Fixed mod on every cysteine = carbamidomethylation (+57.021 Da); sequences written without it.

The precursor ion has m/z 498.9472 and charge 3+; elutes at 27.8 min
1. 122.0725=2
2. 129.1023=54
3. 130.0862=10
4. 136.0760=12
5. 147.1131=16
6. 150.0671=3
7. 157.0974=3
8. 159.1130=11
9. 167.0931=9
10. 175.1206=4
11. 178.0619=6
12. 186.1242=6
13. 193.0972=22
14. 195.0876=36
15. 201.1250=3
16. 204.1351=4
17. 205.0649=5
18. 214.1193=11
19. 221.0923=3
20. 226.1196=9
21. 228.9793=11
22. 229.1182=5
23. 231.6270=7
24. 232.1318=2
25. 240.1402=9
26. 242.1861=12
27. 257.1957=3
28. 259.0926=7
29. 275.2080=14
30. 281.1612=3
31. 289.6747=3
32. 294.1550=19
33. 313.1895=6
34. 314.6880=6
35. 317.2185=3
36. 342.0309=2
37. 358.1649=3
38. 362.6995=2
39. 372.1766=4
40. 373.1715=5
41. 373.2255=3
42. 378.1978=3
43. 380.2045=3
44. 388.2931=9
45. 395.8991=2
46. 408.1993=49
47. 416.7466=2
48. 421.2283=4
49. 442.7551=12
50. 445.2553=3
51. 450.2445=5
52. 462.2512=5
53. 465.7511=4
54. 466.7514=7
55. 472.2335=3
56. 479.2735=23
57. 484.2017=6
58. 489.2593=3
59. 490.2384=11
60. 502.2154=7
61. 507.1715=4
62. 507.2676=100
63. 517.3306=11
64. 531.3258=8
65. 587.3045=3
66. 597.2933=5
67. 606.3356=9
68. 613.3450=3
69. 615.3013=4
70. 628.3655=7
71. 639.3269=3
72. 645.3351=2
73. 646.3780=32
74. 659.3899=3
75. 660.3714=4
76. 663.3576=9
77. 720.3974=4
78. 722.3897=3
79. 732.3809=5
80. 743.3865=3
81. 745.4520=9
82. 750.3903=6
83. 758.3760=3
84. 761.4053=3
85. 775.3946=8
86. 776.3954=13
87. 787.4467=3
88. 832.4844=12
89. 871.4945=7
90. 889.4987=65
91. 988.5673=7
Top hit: GHVNVVGSVEELKK - 0.99
Chemical formula: C65H111N19O21; Mass error: -0.3 ppm; Intensity explained: 71%; Precursor neutral mass: 1493.820 Da; Residues whose order the peaks leave open: G1-H2
Marked peaks: 507.2676 b5 | 889.4987 y8 | 129.1023 y1-H2O | 408.1993 b4 | 195.0876 b2 | 646.3780 y5 | 479.2735 a5 | 294.1550 b3 | 147.1131 y1 | 275.2080 y2 | 832.4844 y7 | 242.1861 LK internal | 517.3306 y4 | 214.1193 VN internal | 490.2384 b5-NH3 | 130.0862 y1-NH3 | 167.0931 a2 | 388.2931 y3 | 745.4520 y6 | 663.3576 b7 | 606.3356 b6 | 259.0926 EE internal | 628.3655 y5-H2O | 871.4945 y8-H2O | 988.5673 y9 | 186.1242 VN-CO internal | 750.3903 b8 | 314.6880 y5-H2O(2+) | 313.1895 VNV internal | 732.3809 b8-H2O | 373.1715 GSVE internal | 450.2445 HVNV internal | 229.1182 VE internal | 372.1766 EEL internal | 489.2593 b5-H2O | 201.1250 VE-CO internal | 373.2255 y6(2+) | 157.0974 VG internal | 257.1957 y2-H2O | 380.2045 a4 | 445.2553 y8(2+) | 722.3897 a8 | 416.7466 y7(2+)

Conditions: Sample conditions: organism: Metallosphaera javensis; material: whole cells; treatment: none (host monoculture). The protein sample was treated with trypsin for digestion. Instrument: Orbitrap Exploris 480, HCD.